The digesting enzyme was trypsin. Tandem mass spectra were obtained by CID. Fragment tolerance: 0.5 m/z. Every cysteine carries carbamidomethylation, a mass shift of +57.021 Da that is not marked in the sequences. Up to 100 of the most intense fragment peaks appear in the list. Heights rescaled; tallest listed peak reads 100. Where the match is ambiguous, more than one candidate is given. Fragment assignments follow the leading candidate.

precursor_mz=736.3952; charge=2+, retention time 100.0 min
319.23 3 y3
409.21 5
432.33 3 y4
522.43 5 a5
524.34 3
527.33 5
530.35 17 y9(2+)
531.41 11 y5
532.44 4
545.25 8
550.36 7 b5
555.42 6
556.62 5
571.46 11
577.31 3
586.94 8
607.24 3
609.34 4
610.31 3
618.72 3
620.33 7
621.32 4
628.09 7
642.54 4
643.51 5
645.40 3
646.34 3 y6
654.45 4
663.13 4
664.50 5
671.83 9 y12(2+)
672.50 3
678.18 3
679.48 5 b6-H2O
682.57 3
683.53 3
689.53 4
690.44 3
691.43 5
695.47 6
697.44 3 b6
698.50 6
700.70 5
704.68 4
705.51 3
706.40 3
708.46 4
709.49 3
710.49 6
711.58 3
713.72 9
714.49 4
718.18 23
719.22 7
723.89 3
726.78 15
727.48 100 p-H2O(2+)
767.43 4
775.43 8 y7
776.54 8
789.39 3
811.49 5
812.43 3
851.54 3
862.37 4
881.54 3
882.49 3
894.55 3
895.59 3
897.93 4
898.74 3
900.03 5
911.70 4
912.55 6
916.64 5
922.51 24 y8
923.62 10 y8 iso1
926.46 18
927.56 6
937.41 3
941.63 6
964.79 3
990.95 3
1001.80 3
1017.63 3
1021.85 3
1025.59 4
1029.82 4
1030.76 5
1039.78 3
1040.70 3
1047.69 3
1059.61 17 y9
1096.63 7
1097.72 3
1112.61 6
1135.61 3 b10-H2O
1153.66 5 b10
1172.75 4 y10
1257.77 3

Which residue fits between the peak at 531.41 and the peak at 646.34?
Difference 114.93, in line with aspartate (D) (residue mass 115.03).

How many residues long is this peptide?
13 amino acid residues.

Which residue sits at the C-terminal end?
Lysine, i.e. K.

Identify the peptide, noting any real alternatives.
EGIIHFEDVITAK, probability 99%